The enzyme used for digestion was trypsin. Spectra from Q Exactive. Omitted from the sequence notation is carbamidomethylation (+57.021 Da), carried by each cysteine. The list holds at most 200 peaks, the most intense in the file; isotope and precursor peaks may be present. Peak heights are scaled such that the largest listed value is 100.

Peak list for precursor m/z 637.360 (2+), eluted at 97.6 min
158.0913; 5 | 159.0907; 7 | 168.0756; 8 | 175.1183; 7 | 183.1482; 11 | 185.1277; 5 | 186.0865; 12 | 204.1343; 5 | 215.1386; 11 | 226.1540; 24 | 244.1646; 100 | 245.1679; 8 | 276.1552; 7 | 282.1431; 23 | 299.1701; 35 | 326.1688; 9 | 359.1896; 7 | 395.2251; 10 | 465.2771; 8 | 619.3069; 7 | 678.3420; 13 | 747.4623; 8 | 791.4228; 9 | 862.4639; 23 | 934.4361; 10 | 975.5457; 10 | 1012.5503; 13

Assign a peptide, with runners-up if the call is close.
QGILALTFADPK [0.99]

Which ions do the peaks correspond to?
{"244.16": "y2+", "299.17": "b3+", "226.15": "y2-H2O+", "282.14": "b3-NH3+", "862.46": "y8+", "1012.55": "b10-H2O+", "678.34": "y6+", "186.09": "b2+", "215.14": "internal LT", "975.55": "y9+", "395.23": "b4-NH3+", "791.42": "y7+", "465.28": "b5-H2O+", "245.17": "y2+ M+1", "168.08": "b2-H2O+", "359.19": "y3+", "158.09": "a2+", "185.13": "internal LA"}